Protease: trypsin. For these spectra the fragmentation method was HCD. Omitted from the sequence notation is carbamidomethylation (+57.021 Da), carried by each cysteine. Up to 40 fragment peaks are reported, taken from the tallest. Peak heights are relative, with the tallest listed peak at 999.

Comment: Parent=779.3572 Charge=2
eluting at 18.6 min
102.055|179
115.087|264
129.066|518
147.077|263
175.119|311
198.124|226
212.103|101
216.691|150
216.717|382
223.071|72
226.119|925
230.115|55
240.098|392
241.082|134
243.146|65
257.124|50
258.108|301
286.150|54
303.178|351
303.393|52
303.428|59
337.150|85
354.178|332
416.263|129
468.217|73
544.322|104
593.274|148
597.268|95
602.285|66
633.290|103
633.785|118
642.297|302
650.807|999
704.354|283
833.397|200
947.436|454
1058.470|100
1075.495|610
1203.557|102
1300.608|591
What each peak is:
  175.119 y1
  303.178 y2
  416.263 y3
  544.322 y4
  704.354 y5
  833.397 y6
  947.436 y7
  1075.495 y8
  1203.557 y9
  602.285 y9++
  1300.608 y10
  650.807 y10++
  258.108 b2
  286.150 y2-NH3
  1058.470 y8-NH3
  642.297 y10-NH3++
  240.098 b2-H2O
  241.082 b2-NH3
  337.150 b3-H2O
  593.274 b5-H2O
  102.055 a1
  230.115 a2
  198.124 int. QP-CO
  226.119 int. QP
  257.124 int. QQ
  354.178 int. QPQ
  597.268 int. PQQNE
Possible sequences: {"EQPQQNECQIQR": "99%"}
Modified residues: only the fixed ones | Formula: C61H100N22O24S | Mass error: -0.2 ppm | Matched intensity: 77% | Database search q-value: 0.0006 | Observed mass: 1556.700 Da | Residues the ladder does not order: E1-Q2